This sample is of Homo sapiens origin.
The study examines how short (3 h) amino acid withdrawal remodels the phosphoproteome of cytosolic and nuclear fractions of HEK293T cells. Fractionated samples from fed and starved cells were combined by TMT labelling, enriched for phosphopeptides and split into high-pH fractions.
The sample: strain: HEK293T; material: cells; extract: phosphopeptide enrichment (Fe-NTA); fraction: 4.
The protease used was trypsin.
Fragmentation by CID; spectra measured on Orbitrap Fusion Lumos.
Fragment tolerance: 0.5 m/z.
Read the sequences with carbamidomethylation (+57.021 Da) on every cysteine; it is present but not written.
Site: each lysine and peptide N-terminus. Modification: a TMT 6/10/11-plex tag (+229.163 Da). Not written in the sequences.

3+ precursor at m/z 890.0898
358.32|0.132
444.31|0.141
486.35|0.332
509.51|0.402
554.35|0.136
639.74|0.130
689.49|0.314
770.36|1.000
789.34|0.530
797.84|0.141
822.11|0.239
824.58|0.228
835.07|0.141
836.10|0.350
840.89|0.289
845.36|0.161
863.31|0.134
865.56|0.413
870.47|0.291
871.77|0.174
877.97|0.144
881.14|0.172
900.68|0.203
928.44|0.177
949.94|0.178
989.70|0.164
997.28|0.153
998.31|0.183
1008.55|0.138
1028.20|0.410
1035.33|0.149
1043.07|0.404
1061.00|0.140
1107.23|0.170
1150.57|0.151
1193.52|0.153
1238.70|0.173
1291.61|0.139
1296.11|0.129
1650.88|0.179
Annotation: 358.32 [b1]; 444.31 [y7^2]; 486.35 [y4]; 554.35 [b3]; 689.49 [b11^2]; 770.36 [b5]; 789.34 [y7-98]; 870.47 [y7-17]; 949.94 [y17^2]; 1008.55 [b17^2]; 1043.07 [b18-98^2]; 1107.23 [y21-98^2 or y20^2]; 1150.57 [b9]; 1193.52 [y11-98]; 1238.70 [b21-18^2]; 1291.61 [y11]; 1650.88 [b14]
Top candidate: QPVSEPPADQVASDMPHS[+79.9663]PTLR (98%)
Theoretical neutral mass: 2667.2567 Da
Precursor error: -3.4 ppm
Share of listed intensity explained: 49%
Backbone bonds with an ion: 9 of 21
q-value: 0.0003
From protein: BCL-6 corepressor (BCOR, Q6W2J9)
Taxon: Homo sapiens